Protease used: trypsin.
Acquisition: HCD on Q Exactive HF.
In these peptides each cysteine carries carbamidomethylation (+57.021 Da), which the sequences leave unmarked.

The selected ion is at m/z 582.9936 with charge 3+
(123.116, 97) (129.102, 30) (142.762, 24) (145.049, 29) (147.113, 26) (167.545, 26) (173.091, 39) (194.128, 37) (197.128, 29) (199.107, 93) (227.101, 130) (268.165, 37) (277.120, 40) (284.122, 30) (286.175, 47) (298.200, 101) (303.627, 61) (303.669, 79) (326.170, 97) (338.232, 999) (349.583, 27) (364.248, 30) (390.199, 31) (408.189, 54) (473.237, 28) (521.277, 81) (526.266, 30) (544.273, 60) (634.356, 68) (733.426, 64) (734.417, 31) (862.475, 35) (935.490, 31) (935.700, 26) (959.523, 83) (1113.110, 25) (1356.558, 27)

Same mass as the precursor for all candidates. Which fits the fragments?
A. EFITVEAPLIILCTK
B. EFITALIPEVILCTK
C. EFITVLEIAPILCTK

B fits best.

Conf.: 99%
Explained peaks:
y1-H2O	129.102
y1	147.113
int. ITA-H2O	268.165
b2	277.120
int. ITA	286.175
int. PEV	326.170
b3	390.199
y3	408.189
b4-H2O	473.237
y4	521.277
b5-H2O	544.273
y5	634.356
y6	733.426
y7	862.475
y8	959.523